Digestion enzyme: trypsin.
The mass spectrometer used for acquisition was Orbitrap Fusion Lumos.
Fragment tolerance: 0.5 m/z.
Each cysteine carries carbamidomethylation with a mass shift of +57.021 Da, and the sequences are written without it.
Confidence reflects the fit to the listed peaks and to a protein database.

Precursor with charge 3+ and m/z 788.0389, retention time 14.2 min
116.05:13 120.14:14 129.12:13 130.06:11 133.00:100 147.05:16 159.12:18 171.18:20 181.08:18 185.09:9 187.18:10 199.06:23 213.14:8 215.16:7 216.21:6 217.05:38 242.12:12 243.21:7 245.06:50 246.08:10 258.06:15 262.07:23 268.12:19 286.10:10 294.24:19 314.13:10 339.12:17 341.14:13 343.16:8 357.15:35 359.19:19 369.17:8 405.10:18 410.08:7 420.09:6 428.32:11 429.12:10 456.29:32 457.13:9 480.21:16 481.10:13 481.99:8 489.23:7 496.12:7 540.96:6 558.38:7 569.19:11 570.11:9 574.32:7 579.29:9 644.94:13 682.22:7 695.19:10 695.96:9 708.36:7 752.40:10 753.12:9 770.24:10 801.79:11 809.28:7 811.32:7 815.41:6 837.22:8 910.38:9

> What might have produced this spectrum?
DECPTSAVITTINHDEVWFK
Reliability: 0.99

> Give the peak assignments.
147.05 = y1, 294.24 = y2, 480.21 = y3, 579.29 = y4, 708.36 = y5, 695.19 = y11++, 837.22 = y14++, 558.38 = y14+++, 245.06 = b2, 405.10 = b3, 770.24 = b14++, 129.12 = y1-H2O, 217.05 = a2, 644.94 = y10++ or b12++, 120.14 = imm(F), 159.12 = imm(W)

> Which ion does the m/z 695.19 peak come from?
mz=695.19; ion=y11++; description=the last 11 residues (TTINHDEVWFK), charge 2+

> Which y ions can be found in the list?
y1, y2, y3, y4, y5, y11 and y14.

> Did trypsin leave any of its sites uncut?
None were missed.